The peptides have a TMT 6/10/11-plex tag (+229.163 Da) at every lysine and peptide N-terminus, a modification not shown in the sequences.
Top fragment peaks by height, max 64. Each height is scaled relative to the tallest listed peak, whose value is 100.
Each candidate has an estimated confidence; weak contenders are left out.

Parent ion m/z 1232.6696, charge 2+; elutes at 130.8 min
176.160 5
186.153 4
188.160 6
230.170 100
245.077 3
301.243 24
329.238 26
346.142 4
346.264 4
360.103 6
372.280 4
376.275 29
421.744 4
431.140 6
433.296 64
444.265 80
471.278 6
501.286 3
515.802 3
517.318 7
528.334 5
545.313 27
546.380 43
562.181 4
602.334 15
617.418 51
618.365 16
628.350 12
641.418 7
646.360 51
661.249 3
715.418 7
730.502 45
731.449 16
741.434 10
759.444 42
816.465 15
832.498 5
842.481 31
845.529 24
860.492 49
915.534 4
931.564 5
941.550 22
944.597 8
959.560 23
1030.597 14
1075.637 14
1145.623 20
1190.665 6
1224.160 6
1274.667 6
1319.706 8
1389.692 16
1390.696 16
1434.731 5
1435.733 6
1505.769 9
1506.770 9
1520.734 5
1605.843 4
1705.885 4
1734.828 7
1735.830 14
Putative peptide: VDTTLTVADEDMVDIALGK
Conf.: 0.99
PTMs: only the fixed ones | Elemental formula: C101[13C]8H184N22[15N]2O37S | Monoisotopic mass: 2463.3184 Da | Intensity explained: 89% | Cleavages seen: 18 of 18 | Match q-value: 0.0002 | Source protein: GEO07753p1 (Dmel\CG11151, Q9VY92) | Taxon: Drosophila melanogaster | Precursor neutral mass: 2463.325 Da
Explained peaks: 230.170 = cleaved tag; 245.077 = int(DE); 301.243 = a1; 329.238 = b1; 346.142 = int(DMV); 360.103 = int(DED); 376.275 = y1; 431.140 = int(ADED); 433.296 = y2; 444.265 = b2; 517.318 = a3; 545.313 = b3; 546.380 = y3; 617.418 = y4; 618.365 = a4; 628.350 = b4-H2O; 646.360 = b4; 730.502 = y5; 731.449 = a5; 741.434 = b5-H2O; 759.444 = b5; 832.498 = a6; 842.481 = b6-H2O; 845.529 = y6; 860.492 = b6; 931.564 = a7; 941.550 = b7-H2O; 944.597 = y7; 959.560 = b7; 1030.597 = b8; 1075.637 = y8; 1145.623 = b9; 1190.665 = y9; 1224.160 = precursor-NH3++; 1274.667 = b10; 1319.706 = y10; 1389.692 = b11; 1390.696 = b11 13C; 1434.731 = y11; 1435.733 = y11 13C; 1505.769 = y12; 1506.770 = y12 13C; 1520.734 = b12; 1705.885 = y14; 1734.828 = b14

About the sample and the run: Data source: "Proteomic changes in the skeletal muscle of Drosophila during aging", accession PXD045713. Sample species: Drosophila melanogaster. Thoraces (50 per sample) homogenised in 8 M urea, LysC/trypsin digestion, TMT 10-plex labelling, pooled, basic pH reverse-phase fractionation, acidic pH C18 nanoLC-MS/MS on Orbitrap Fusion, data-dependent HCD. Sample details: run type: fraction series; strain: w1118; material: thorax (skeletal muscle), male; mixed conditions: age 1 week and 8 weeks; fraction: 11. Proteolytic enzyme: trypsin. How were the spectra acquired? On Orbitrap Fusion, using HCD.